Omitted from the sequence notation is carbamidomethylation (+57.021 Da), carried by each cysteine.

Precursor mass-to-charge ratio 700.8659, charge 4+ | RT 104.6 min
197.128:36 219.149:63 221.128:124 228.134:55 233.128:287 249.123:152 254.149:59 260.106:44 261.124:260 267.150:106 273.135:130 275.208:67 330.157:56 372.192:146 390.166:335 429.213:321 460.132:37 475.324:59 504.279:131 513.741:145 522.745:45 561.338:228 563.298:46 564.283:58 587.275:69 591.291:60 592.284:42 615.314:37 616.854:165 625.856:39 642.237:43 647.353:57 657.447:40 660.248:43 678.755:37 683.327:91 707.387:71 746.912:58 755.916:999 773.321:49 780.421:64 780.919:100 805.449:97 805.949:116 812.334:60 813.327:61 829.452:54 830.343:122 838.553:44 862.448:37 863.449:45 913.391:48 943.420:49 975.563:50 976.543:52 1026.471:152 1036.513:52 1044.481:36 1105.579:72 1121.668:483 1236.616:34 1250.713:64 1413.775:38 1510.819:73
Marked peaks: 275.208 y2 +KK, 475.324 y4 +SI, 838.553 y7 +HLI, 1121.668 y10 +PGE, 561.338 y10²⁺, 1250.713 y11 +E, 625.856 y11²⁺, 1413.775 y12 +Y, 707.387 y12²⁺, 1510.819 y13 +P, 755.916 y13²⁺, 504.279 y13³⁺, 805.449 y14²⁺ +V, 228.134 b2 +IN, 660.248 b6, 773.321 b7 +L, 830.343 b8 +G, 943.420 b9 +I, 1044.481 b10 +T, 616.854 y11-H2O²⁺, 746.912 y13-H2O²⁺, 642.237 b6-H2O, 812.334 b8-H2O, 813.327 b8-NH3, 1026.471 b10-H2O, 197.128 internal-VP, 221.128 internal-TF-CO, 233.128 internal-PY-CO, 249.123 internal-TF, 261.124 internal-PY, 390.166 internal-PYE, 460.132 internal-NDDD, 647.353 internal-PGEHLI, 805.949 y14²⁺ iso1
Shortlist: {"INDDDSLGITFVPYEPGEHLISIKK": "99%"}
Elemental formula: C127H198N30O41
Theoretical neutral mass: 2799.4331 Da
Precursor error: +0.5 ppm
Matched intensity: 68%
Bonds covered: 14 of 24
Taxon: Nematostella vectensis

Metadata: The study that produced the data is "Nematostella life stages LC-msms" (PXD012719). This one is from Nematostella vectensis. The digest was prepared with trypsin. Mass spectrometer Q Exactive, fragmentation HCD.